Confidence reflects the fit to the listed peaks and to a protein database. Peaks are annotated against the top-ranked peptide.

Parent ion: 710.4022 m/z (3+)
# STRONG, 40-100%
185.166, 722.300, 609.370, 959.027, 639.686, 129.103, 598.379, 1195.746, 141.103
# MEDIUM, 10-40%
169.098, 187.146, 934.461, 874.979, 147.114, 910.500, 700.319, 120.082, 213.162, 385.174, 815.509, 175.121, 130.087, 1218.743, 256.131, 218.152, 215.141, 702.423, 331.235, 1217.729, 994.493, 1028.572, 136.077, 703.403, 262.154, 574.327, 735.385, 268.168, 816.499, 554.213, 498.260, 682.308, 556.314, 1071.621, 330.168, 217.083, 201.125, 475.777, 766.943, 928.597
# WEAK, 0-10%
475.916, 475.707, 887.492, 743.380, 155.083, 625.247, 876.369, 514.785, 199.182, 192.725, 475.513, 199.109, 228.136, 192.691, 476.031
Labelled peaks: 147.114 (y(1)+); 218.152 (y(2)+); 331.235 (y(3)+); 574.327 (y(5)+); 702.423 (y(6)+); 815.509 (y(7)+); 928.597 (y(8)+); 1195.746 (y(11)+); 598.379 (y(11)++); 766.943 (y(14)++); 874.979 (y(16)++); 910.500 (y(17)++); 959.027 (y(18)++); 639.686 (y(18)+++); 213.162 (b(2)+); 934.461 (b(9)+); 129.103 (y(1)-H2O+); 130.087 (y(1)-NH3+); 201.125 (y(2)-NH3+); 556.314 (y(5)-H2O+); 185.166 (a(2)+); 141.103 (int. PA-CO); 155.083 (int. PG); 169.098 (int. PA); 217.083 (int. SE); 256.131 (int. PAS); 268.168 (int. PGL); 330.168 (int. SEL); 385.174 (int. PASE); 498.260 (int. PASEL)
Ranking: {"VLPASELSDPGLLLKQDLAK with a sodium ion in place of a proton (+21.982 Da); the site is not settled": "90%"}
Neutral mass: 2128.185 Da

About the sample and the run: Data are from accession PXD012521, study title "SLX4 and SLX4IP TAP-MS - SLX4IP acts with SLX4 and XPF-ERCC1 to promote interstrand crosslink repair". Taxon: Homo sapiens. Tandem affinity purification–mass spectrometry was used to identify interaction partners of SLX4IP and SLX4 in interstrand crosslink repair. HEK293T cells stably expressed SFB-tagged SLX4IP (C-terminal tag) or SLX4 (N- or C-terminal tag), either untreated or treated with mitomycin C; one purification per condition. Sample conditions: strain: HEK293T; material: cells; genotype: stable expression of C-terminal SFB-tagged SLX4IP; treatment: untreated; extract: tandem affinity purification (streptavidin and S-protein beads). Digestion enzyme: trypsin. Mass spectrometer: Q Exactive. Fragmentation method: HCD.